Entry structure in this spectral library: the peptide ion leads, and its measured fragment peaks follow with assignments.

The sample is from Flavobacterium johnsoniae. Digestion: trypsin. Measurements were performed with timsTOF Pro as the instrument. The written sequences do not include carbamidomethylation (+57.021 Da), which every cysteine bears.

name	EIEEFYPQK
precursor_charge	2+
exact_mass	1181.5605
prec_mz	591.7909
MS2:
{215.139, 14} [a2+]
{243.129, 11}
{259.093, 18} [int(EE)]
{265.115, 12}
{294.118, 11}
{342.179, 17}
{354.171, 23} [b3-H2O+]
{355.201, 9} [y3-NH3+]
{360.152, 8}
{372.224, 97} [y3+]
{389.172, 14}
{404.226, 9}
{405.230, 13}
{422.158, 9}
{423.159, 15}
{483.208, 19} [b4-H2O+]
{501.218, 10} [b4+]
{517.310, 25}
{535.287, 49} [y4+]
{536.270, 8}
{582.310, 13}
{602.333, 9}
{630.276, 18} [b5-H2O+]
{645.365, 11}
{646.374, 41}
{682.357, 48} [y5+]
{758.460, 9}
{759.456, 26}
{793.388, 10} [y6-H2O+]
{811.402, 54} [y6+]
{846.411, 14}
{888.503, 12}
{889.495, 28}
{904.418, 9}
{922.438, 11} [y7-H2O+]
{940.444, 100} [y7+]
{1018.547, 10}
{1037.613, 13}
{1181.545, 7}
{1183.628, 11}
Chance of being right: 0.99

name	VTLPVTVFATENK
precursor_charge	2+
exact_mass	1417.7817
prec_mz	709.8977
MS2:
{213.160, 2}
{261.154, 4} [y2+]
{296.185, 8}
{340.189, 2}
{353.219, 2}
{397.247, 2} [int(PVTV)]
{491.236, 2}
{510.322, 3} [b5+]
{529.650, 2}
{553.800, 13}
{562.286, 7} [y5+]
{575.364, 2}
{589.292, 2}
{592.328, 2}
{597.339, 3}
{618.312, 2}
{640.666, 2}
{674.414, 2}
{679.030, 2}
{692.320, 2} [y6-NH3+]
{692.425, 2}
{701.830, 2}
{707.420, 2}
{711.718, 3}
{711.841, 2}
{799.456, 4}
{808.424, 5} [y7+]
{811.485, 2}
{827.436, 2}
{909.469, 22} [y8+]
{980.034, 2}
{1008.541, 6} [y9+]
{1087.624, 8}
{1088.560, 5} [y10-NH3+]
{1105.585, 100} [y10+]
{1218.680, 22} [y11+]
{1377.669, 5}
{1400.767, 4}
{1818.930, 7}
{1919.928, 6}
Chance of being right: 0.99